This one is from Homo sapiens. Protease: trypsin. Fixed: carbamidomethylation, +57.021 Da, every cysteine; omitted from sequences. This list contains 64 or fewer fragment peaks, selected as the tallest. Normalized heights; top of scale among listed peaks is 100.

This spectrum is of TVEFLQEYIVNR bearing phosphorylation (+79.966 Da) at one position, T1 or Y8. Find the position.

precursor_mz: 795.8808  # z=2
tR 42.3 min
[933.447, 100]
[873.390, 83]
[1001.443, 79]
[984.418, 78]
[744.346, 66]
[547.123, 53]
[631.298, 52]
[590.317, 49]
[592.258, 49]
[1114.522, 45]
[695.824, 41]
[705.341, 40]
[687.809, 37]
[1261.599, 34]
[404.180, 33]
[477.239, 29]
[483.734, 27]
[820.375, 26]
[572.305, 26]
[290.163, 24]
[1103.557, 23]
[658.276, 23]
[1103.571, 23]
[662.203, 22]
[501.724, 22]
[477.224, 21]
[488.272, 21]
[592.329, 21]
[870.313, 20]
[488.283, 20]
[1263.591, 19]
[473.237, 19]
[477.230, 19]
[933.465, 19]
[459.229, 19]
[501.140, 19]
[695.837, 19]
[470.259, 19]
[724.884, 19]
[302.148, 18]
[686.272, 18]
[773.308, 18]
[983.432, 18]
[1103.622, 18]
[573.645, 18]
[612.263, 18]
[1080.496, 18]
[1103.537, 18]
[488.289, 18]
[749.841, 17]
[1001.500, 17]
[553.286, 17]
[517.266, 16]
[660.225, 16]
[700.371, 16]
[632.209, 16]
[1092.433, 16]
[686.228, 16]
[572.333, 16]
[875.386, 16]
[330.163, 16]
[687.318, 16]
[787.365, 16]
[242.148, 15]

y5 at 744.346, y6 at 873.390 and y7 at 1001.443 can be explained by Y8 but not by T1. The modified residue is Y8: TVEFLQEY(ph)IVNR.

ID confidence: 0.99
Labelled peaks: 330.16 (b3), 459.23 (b4-H2O), 477.23 (b4), 501.14 (int. QEY(ph)), 572.31 (b5-H2O), 590.32 (b5), 631.30 (y9^2), 687.32 (y10-NH3^2), 695.82 (y10^2), 700.37 (b6-H2O), 744.35 (y5), 787.37 (p-NH3^2), 873.39 (y6), 983.43 (y7-H2O), 984.42 (y7-NH3), 1001.44 (y7), 1114.52 (y8), 1261.60 (y9)